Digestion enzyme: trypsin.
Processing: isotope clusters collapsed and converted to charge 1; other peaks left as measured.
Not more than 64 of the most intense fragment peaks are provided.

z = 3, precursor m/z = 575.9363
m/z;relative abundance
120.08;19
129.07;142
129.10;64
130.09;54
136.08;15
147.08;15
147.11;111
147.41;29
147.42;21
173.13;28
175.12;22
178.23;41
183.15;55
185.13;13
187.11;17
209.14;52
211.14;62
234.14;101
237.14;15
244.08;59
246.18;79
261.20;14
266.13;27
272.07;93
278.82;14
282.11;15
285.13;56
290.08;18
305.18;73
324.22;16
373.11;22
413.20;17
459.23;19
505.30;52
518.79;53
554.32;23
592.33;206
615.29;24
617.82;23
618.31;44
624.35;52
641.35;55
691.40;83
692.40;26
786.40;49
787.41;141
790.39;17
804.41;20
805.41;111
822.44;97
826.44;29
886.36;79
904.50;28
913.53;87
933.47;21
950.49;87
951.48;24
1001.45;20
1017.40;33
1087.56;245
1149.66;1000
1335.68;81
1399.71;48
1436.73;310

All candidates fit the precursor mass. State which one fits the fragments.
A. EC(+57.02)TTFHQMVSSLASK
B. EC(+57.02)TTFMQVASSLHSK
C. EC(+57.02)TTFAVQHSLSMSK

A
How many b and y ions match? 13 for A, 7 for B and 8 for C.

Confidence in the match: 99%
Annotated peaks:
120.08: imm. F
129.10: y1-H2O
130.09: y1-NH3
147.11: y1
187.11: int VS
234.14: y2
266.13: int HQ
272.07: b2-H2O
285.13: int FH
290.08: b2
305.18: y3
373.11: b3-H2O
505.30: y5
592.33: y6
617.82: y11(2+)
691.40: y7
805.41: y8-NH3
822.44: y8
886.36: b7-H2O
933.47: y9-NH3
950.49: y9
1017.40: b8-H2O
1087.56: y10
1335.68: y12
1436.73: y13